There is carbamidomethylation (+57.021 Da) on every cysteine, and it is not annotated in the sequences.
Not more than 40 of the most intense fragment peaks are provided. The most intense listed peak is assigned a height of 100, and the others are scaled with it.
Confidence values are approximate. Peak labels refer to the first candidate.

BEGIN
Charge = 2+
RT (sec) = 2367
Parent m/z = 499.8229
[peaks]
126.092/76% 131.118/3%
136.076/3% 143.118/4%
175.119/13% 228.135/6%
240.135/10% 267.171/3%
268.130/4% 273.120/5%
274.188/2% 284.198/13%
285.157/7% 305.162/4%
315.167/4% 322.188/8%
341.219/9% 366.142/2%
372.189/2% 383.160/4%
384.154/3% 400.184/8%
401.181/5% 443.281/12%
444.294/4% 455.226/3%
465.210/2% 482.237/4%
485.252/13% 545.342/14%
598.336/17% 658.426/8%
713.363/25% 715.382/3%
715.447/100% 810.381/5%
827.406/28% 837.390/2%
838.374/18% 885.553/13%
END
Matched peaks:
ion	m/z
imm. K(ac)-NH3	126.092
imm. K(ac)	143.118
y1	175.119
internal K(ac)G	228.135
b2-NH3	267.171
y2	274.188
b2	284.198
b3	341.219
y7++	443.281
y3	444.294
y4	545.342
y5	658.426
y6	715.447
y7	885.553
ID: LK(ac)GLTK(ac)VR
How sure: highly likely
Elemental formula: C45H83N13O12
Precursor error: +2.8 ppm
Bond coverage: 7 of 7
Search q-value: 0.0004
Measured neutral mass: 997.631 Da
Residues the ladder does not order: none

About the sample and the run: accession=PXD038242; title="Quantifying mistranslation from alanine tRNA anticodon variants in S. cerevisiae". Source organism: Saccharomyces cerevisiae. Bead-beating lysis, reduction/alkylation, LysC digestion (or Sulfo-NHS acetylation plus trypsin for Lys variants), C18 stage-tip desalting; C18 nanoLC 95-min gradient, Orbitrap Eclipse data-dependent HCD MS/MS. The sample: material: cells; medium: medium lacking leucine and uracil. Cleaved with trypsin. Which instrument and fragmentation? Orbitrap Eclipse and HCD.